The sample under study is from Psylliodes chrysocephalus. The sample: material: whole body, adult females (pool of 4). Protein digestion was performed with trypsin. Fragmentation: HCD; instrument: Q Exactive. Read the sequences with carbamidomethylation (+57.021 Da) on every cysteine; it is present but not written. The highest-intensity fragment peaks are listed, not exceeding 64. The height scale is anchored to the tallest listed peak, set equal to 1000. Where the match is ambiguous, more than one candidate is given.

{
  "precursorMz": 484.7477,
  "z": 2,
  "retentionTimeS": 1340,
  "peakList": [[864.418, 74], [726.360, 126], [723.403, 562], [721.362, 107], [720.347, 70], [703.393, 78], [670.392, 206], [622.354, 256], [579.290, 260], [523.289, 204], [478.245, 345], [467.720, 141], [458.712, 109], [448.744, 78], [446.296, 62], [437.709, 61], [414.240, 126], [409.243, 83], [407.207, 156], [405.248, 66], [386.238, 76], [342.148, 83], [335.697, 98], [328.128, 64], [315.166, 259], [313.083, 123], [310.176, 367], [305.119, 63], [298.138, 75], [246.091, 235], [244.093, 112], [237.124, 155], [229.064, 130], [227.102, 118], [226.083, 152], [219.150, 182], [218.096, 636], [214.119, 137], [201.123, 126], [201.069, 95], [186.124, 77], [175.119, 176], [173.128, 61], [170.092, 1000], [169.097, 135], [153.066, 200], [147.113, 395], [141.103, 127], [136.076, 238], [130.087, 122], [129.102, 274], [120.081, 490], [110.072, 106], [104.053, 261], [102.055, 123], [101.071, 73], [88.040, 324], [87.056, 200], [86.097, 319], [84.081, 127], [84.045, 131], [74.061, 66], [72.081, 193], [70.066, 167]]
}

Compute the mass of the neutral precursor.
The m/z less the proton mass (1.00728), all multiplied by 2, is 967.481 Da.

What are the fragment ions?
147.113  y1
310.176  y2
409.243  y3
523.289  y4
622.354  y5
723.403  y6
246.091  b2
129.102  y1-H2O
130.087  y1-NH3
229.064  b2-NH3
87.056  a1
218.096  a2
315.166  internal-TVN
72.081  imm V
74.061  imm T
84.081  imm K-NH3
104.053  imm M
136.076  imm Y

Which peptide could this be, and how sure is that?
NMTVNVYK
P(correct): 99%
Probable second peptide in the scan: ENFTAMTR (2+), giving y1 175.119, b2 244.093, y3 407.207, y4 478.245, y5 579.290, y6 726.360